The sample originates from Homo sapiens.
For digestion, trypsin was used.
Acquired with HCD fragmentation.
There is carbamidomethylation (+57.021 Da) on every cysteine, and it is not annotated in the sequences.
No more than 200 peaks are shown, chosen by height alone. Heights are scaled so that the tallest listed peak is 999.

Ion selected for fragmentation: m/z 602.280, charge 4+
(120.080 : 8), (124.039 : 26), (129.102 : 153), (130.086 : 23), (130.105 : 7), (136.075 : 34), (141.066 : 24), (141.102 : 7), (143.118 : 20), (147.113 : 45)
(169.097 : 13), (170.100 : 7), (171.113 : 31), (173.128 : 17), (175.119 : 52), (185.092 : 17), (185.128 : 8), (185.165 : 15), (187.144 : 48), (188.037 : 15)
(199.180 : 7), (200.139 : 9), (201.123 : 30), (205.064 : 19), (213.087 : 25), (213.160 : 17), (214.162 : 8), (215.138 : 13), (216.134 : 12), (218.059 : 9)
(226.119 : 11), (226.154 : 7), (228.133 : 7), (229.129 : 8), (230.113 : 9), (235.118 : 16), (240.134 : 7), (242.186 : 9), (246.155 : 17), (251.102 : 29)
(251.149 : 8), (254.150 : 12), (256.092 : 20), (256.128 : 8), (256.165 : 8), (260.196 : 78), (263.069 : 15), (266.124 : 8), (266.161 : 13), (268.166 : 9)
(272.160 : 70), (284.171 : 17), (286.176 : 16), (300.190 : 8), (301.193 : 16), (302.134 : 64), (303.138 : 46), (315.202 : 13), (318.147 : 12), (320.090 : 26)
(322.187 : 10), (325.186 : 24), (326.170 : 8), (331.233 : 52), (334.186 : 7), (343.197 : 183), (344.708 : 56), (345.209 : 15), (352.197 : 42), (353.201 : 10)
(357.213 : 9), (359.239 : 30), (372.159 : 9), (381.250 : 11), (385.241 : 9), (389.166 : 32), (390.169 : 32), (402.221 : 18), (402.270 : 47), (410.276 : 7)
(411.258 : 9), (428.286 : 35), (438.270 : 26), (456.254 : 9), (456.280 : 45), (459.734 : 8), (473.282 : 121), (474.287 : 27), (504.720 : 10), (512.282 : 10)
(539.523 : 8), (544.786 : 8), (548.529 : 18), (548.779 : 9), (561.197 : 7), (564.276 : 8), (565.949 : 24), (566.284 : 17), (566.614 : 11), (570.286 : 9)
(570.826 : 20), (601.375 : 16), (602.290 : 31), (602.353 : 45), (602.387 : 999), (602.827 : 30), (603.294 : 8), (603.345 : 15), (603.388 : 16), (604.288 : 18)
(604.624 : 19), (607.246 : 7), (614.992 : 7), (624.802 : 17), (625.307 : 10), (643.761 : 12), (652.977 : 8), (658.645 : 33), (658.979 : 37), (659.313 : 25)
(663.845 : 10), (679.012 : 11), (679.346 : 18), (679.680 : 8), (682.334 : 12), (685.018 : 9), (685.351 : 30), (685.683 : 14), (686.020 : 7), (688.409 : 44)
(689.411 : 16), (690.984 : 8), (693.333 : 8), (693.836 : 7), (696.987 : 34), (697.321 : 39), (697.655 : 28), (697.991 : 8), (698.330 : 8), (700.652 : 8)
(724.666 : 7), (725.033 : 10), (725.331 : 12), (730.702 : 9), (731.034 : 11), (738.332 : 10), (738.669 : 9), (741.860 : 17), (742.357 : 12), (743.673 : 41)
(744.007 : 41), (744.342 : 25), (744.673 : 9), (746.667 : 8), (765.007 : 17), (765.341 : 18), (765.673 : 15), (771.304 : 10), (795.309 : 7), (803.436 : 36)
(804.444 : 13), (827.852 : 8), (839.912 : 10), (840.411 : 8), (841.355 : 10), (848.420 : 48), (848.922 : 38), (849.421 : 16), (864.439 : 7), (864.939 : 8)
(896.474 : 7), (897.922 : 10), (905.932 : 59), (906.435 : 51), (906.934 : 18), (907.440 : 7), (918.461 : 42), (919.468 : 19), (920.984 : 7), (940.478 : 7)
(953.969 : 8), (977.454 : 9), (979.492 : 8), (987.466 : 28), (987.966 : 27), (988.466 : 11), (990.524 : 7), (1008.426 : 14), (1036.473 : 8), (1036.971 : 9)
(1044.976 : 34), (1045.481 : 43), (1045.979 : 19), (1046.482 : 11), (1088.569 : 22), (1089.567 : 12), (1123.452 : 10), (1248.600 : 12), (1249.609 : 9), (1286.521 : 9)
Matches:
1. LGM[Oxidation]DYDGRPHCGLDDSKNIAR (confidence 99%)
Calculated monoisotopic mass: 2405.0852 Da; Intensity explained: 32%; Backbone bonds with an ion: 18 of 20; From protein: 3'-5' exoribonuclease 1 (ERI1, Q8IV48); Location: 284-304; Species: Homo sapiens; Precursor neutral mass: 2405.091 Da
Marked peaks: 175.119: y1+; 246.155: y2+; 359.239: y3+; 473.282: y4+; 301.193: y5++; 688.409: y6+; 344.708: y6++; 803.436: y7+; 402.221: y7++; 918.461: y8+; 459.734: y8++; 1088.569: y10+; 544.786: y10++; 1248.600: y11+; 624.802: y11++; 693.333: y12++; 741.860: y13++; 848.420: y15++; 565.949: y15+++; 905.932: y16++; 604.288: y16+++; 987.466: y17++; 658.645: y17+++; 1044.976: y18++; 696.987: y18+++; 765.007: y20+++; 171.113: b2+; 318.147: b3+; 229.129: y2-NH3+; 456.254: y4-NH3+; 839.912: y15-NH3++; 1036.473: y18-NH3++; 254.150: b3-CH4SO+; 143.118: a2+; 320.090: internal GM[Oxidation]D; 136.075: imm Y; 345.209: y6++ isotope; 474.287: y4+ isotope; 566.284: y15+++ isotope; 566.614: y15+++ 2nd isotope; 604.624: y16+++ isotope; 625.307: y11++ isotope; 658.979: y17+++ isotope; 659.313: y17+++ 2nd isotope; 689.411: y6+ isotope; 693.836: y12++ isotope; 697.321: y18+++ isotope; 697.655: y18+++ 2nd isotope; 697.991: y18+++ 3rd isotope; 742.357: y13++ isotope; 765.341: y20+++ isotope; 765.673: y20+++ 2nd isotope; 804.444: y7+ isotope; 840.411: y15-NH3++ isotope; 848.922: y15++ isotope; 849.421: y15++ 2nd isotope; 906.435: y16++ isotope; 906.934: y16++ 2nd isotope; 907.440: y16++ 3rd isotope; 919.468: y8+ isotope; 987.966: y17++ isotope; 988.466: y17++ 2nd isotope; 1036.971: y18-NH3++ isotope; 1045.481: y18++ isotope; 1045.979: y18++ 2nd isotope; 1046.482: y18++ 3rd isotope; 1089.567: y10+ isotope; 1249.609: y11+ isotope